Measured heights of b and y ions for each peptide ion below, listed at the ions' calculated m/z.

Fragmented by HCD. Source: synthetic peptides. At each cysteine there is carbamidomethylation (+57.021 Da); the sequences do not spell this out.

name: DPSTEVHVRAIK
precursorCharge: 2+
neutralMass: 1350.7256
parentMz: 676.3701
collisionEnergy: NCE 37
peak_mz: [147.11, 213.09, 260.20, 300.12, 331.23, 362.23, 401.17, 411.77, 476.29, 487.34, 511.26, 526.81, 530.21, 546.78, 570.33, 586.40, 603.32, 618.86, 629.28, 723.46, 766.34, 822.53, 951.57, 1021.51, 1052.62, 1092.54, 1139.65, 1205.63]
I: [22, 34, 6, 31, 5, 11, 5, 9, 4, 37, 16, 15, 16, 7, 18, 44, 6, 54, 7, 100, 5, 70, 49, 3, 45, 3, 58, 2]
label: ["y1", "b2", "y2", "b3", "y3", "y6 2+", "b4", "y7 2+", "y8 2+", "y4", "b9 2+", "y9 2+", "b5", "b10 2+", "y10 2+", "y5", "b11 2+", "y11 2+", "b6", "y6", "b7", "y7", "y8", "b9", "y9", "b10", "y10", "b11"]

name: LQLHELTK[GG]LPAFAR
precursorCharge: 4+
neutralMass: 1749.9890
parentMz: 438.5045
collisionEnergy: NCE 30
peak_mz: [175.12, 242.15, 246.16, 281.16, 311.17, 337.70, 393.22, 464.26, 492.29, 539.31, 561.31, 621.34, 674.40, 734.42, 819.46, 835.47, 1077.61]
I: [6, 8, 5, 25, 2, 1, 25, 21, 3, 3, 100, 6, 6, 3, 1, 4, 1]
label: ["y1", "b2", "y2", "y5 2+", "b5 2+", "y6 2+", "y3", "y4", "b4", "b8 2+", "y5", "b5", "y6", "b6", "y13 2+", "b7", "b8"]

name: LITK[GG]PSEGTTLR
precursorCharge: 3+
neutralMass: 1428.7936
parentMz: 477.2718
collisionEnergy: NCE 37
peak_mz: [175.12, 227.18, 288.20, 389.25, 430.73, 490.30, 547.32, 551.80, 676.36, 763.39, 860.45, 1102.59]
I: [11, 7, 3, 8, 4, 4, 28, 3, 9, 15, 100, 1]
label: ["y1", "b2", "y2", "y3", "y8 2+", "y4", "y5", "y9 2+", "y6", "y7", "y8", "y9"]

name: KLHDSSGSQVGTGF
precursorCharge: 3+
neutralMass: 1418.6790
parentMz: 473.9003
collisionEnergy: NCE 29
peak_mz: [166.09, 223.11, 242.19, 247.64, 291.16, 324.16, 334.67, 379.25, 381.18, 406.70, 470.73, 480.25, 494.27, 520.26, 548.77, 599.30, 627.81, 668.34, 725.36, 812.39, 940.45, 1039.52, 1096.54]
I: [100, 79, 1, 6, 4, 9, 5, 5, 4, 6, 63, 2, 6, 29, 34, 25, 20, 2, 3, 5, 19, 3, 3]
label: ["y1", "y2", "b2", "b4 2+", "b5 2+", "y3", "b6 2+", "b3", "y4", "b8 2+", "b9 2+", "y5", "b4", "b10 2+", "b11 2+", "b12 2+", "b13 2+", "b6", "b7", "b8", "b9", "b10", "b11"]

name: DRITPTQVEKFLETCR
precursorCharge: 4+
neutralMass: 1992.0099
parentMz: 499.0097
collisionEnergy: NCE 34
peak_mz: [175.12, 218.60, 243.64, 272.14, 292.16, 335.15, 339.67, 342.69, 385.22, 436.20, 456.25, 477.25, 486.27, 503.26, 541.77, 565.24, 583.32, 591.30, 655.33, 658.35, 678.32, 684.37, 705.86, 812.43, 825.39, 953.49, 1082.53]
I: [39, 2, 7, 10, 5, 6, 3, 8, 16, 33, 3, 23, 100, 13, 14, 38, 3, 26, 16, 9, 33, 13, 7, 10, 32, 9, 5]
label: ["y1", "y3 2+", "b4 2+", "b2", "b5 2+", "y2", "y5 2+", "b6 2+", "b3", "y3", "b8 2+", "y7 2+", "b4", "y12 3+", "y8 2+", "y4", "b5", "y9 2+", "y10 2+", "b11 2+", "y5", "b6", "y11 2+", "b7", "y6", "y7", "y8"]

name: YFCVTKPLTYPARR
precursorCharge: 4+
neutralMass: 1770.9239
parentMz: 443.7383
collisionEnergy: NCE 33
peak_mz: [175.12, 250.16, 311.14, 325.19, 331.69, 382.21, 434.59, 438.76, 471.17, 487.28, 487.94, 499.31, 536.96, 551.33, 601.85, 651.39, 662.37, 731.40, 763.42, 876.51, 973.56]
I: [27, 7, 5, 8, 3, 7, 2, 10, 4, 100, 24, 13, 10, 15, 65, 36, 4, 15, 5, 2, 4]
label: ["y1", "y4 2+", "b2", "y8 3+", "y5 2+", "y6 2+", "y11 3+", "y7 2+", "b3", "y8 2+", "y12 3+", "y4", "y13 3+", "y9 2+", "y10 2+", "y11 2+", "y5", "y12 2+", "y6", "y7", "y8"]

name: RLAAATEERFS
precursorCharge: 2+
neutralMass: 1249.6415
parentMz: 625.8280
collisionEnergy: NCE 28
peak_mz: [106.05, 253.12, 270.19, 341.23, 409.22, 412.27, 421.72, 483.30, 499.77, 538.26, 573.31, 584.35, 713.39, 768.35, 839.39, 842.44, 910.43, 1094.55]
I: [2, 16, 5, 5, 29, 6, 2, 8, 100, 93, 57, 10, 77, 2, 3, 20, 4, 15]
label: ["y1", "y2", "b2", "b3", "y3", "b4", "b8 2+", "b5", "b9 2+", "y4", "b10 2+", "b6", "b7", "y6", "y7", "b8", "y8", "y10"]

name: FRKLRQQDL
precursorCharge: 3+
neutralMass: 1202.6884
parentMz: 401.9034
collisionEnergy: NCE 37
peak_mz: [132.10, 247.13, 304.18, 351.23, 415.26, 432.27, 479.29, 536.80, 545.36, 701.46]
I: [51, 12, 30, 69, 100, 22, 57, 59, 8, 9]
label: ["y1", "y2", "b2", "b5 2+", "b6 2+", "b3", "b7 2+", "b8 2+", "b4", "b5"]

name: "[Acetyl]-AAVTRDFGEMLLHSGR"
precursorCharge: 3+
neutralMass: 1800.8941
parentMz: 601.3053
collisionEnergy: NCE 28
peak_mz: [175.12, 185.09, 228.62, 232.14, 284.16, 285.16, 319.17, 341.70, 385.21, 402.21, 407.22, 430.72, 456.23, 471.74, 495.24, 500.26, 541.31, 560.76, 569.32, 573.79, 617.30, 631.30, 656.34, 682.40, 709.35, 742.37, 759.88, 785.89, 803.40, 809.41, 813.44, 844.93, 860.43, 942.48, 989.47, 999.50, 1120.51, 1233.59, 1346.68]
I: [4, 11, 38, 6, 8, 26, 37, 17, 2, 1, 27, 2, 100, 3, 9, 4, 2, 6, 79, 9, 5, 1, 9, 28, 2, 5, 23, 2, 4, 13, 9, 13, 7, 1, 48, 2, 36, 17, 8]
label: ["y1", "b2", "y4 2+", "y2", "b3", "y5 2+", "y3", "y6 2+", "b4", "b7 2+", "y7 2+", "b8 2+", "y4", "y8 2+", "b9 2+", "y9 2+", "b5", "b10 2+", "y5", "y10 2+", "b11 2+", "y11 2+", "b6", "y6", "y12 2+", "b13 2+", "y13 2+", "b14 2+", "b7", "y14 2+", "y7", "y15 2+", "b8", "y8", "b9", "y9", "b10", "b11", "b12"]

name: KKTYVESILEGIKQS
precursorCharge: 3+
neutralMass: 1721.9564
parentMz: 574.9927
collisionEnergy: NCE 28
peak_mz: [106.05, 129.10, 234.11, 257.20, 310.69, 331.18, 362.20, 375.21, 387.72, 418.73, 444.26, 475.29, 521.31, 531.81, 532.31, 596.33, 620.38, 624.85, 661.35, 681.39, 745.43, 749.42, 774.44, 809.46, 836.45, 887.52, 949.54, 974.55, 1062.62, 1103.59, 1248.68, 1361.77]
I: [16, 63, 16, 5, 2, 3, 41, 6, 25, 17, 4, 46, 4, 30, 100, 23, 16, 12, 80, 11, 10, 17, 67, 10, 30, 4, 41, 5, 8, 1, 2, 2]
label: ["y1", "b2 2+", "y2", "b2", "b5 2+", "y6 2+", "y3", "b6 2+", "y7 2+", "b7 2+", "y8 2+", "y4", "b4", "b9 2+", "y5", "b10 2+", "b5", "b11 2+", "y6", "b12 2+", "b13 2+", "b6", "y7", "b14 2+", "b7", "y8", "b8", "y9", "b9", "y10", "b11", "b12"]

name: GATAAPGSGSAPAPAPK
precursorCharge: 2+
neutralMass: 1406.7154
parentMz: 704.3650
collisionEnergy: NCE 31
peak_mz: [129.07, 147.11, 230.11, 244.17, 301.15, 372.19, 412.26, 483.29, 518.77, 554.29, 580.35, 613.29, 651.38, 738.41, 795.44, 828.38, 882.47, 939.49, 1036.54, 1107.58, 1178.62]
I: [2, 3, 12, 13, 22, 19, 14, 1, 37, 5, 21, 2, 4, 3, 8, 1, 8, 13, 100, 8, 2]
label: ["b2", "y1", "b3", "y2", "b4", "b5", "y4", "y5", "y12 2+", "y13 2+", "y6", "b8", "y7", "y8", "y9", "b11", "y10", "y11", "y12", "y13", "y14"]

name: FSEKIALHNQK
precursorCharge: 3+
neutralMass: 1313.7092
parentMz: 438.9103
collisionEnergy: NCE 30
peak_mz: [147.11, 195.11, 235.11, 263.64, 275.17, 320.18, 355.70, 389.21, 412.24, 463.76, 476.29, 492.25, 520.78, 526.27, 540.81, 584.33, 605.33, 639.36, 676.37, 710.39, 789.45, 823.48, 951.57]
I: [41, 2, 15, 16, 5, 5, 3, 28, 11, 4, 34, 3, 10, 34, 24, 100, 6, 14, 11, 37, 4, 24, 3]
label: ["y1", "y3 2+", "b2", "y4 2+", "y2", "y5 2+", "y6 2+", "y3", "y7 2+", "b8 2+", "y8 2+", "b4", "b9 2+", "y4", "y9 2+", "y10 2+", "b5", "y5", "b6", "y6", "b7", "y7", "y8"]